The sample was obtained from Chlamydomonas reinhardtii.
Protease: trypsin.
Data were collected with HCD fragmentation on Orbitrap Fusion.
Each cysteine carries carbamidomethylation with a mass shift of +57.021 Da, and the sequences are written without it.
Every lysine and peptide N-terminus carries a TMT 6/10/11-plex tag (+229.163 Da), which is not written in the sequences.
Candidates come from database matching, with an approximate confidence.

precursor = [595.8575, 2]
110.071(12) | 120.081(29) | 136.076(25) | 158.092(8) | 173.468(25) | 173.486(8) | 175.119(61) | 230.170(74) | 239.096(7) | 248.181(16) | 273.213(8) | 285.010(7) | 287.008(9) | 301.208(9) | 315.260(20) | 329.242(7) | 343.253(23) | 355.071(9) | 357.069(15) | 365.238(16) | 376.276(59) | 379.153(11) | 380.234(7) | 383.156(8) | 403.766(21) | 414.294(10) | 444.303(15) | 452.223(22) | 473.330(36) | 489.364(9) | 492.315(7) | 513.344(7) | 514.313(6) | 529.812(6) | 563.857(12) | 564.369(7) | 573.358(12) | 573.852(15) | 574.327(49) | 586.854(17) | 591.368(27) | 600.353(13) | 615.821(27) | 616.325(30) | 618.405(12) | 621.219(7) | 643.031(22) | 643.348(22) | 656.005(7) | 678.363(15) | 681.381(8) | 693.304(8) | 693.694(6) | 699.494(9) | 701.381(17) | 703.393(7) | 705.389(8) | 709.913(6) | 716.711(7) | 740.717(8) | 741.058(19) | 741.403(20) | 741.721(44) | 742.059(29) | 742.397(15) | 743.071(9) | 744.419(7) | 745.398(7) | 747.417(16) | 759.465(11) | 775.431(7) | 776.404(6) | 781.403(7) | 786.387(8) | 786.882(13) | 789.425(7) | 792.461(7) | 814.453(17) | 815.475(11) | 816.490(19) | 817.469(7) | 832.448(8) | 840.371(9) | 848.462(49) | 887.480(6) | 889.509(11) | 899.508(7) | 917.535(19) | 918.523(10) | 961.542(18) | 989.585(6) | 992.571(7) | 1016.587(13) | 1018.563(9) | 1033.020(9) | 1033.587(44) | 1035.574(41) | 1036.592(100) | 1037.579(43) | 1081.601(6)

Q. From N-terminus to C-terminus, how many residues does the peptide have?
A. Its length is 9 residues.

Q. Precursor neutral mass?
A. That works out to 1189.700 Da: (m/z − 1.00728) × 2.

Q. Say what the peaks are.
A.
mz,ion
175.119,y1 +R
600.353,y6
747.417,y7 +F
848.462,y8 +T
343.253,b1 +I
444.303,b2 +T
591.368,b3 +F
759.465,b5 +PA
816.490,b6 +G
917.535,b7 +T
1016.587,b8 +V
158.092,y1-NH3
573.358,b3-H2O
899.508,b7-H2O
315.260,a1
586.854,precursor-H2O²⁺
120.081,immonium F
230.170,whole tag

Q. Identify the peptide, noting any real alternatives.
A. ITFPAGTVR - 0.99

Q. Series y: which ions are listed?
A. y1, y6, y7 and y8.

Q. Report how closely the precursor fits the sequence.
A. With a calculated m/z of 595.8584, the error comes to -1.5 ppm.

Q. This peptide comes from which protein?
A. 4-hydroxy-3-methylbut-2-en-1-yl diphosphate synthase (ferredoxin), chloroplastic (HDS, Q4VKB7), residues 510 to 518; it is shared, with other genes numbering 1.